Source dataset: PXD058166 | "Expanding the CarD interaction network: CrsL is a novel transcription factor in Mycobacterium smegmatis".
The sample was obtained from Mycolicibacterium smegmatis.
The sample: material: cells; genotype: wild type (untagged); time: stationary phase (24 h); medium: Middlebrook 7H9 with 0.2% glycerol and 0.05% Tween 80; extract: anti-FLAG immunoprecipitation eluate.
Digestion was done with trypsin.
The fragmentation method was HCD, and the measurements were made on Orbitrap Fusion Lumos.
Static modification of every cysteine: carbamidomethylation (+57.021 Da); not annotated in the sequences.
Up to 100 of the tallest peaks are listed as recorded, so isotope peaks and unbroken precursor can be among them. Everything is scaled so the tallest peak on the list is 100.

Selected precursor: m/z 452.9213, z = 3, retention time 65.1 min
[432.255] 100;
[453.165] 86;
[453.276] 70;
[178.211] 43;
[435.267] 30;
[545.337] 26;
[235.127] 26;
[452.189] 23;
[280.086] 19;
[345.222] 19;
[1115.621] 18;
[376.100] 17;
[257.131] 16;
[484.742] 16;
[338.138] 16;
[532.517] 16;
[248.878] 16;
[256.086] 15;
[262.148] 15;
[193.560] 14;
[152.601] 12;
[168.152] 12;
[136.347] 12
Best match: EGNLIDGLISAVR
Assignment confidence: 90%
Mass error: +0.9 ppm; Cleavages seen: 3 of 12; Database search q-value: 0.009; Protein: Uncharacterized protein MSMEG_4692/MSMEI_4575 (MSMEG_4692, A0R1B5); Protein positions: 136-148; Taxon: Mycolicibacterium smegmatis
Assignments: 432.255: y4; 545.337: y5; 345.222: y3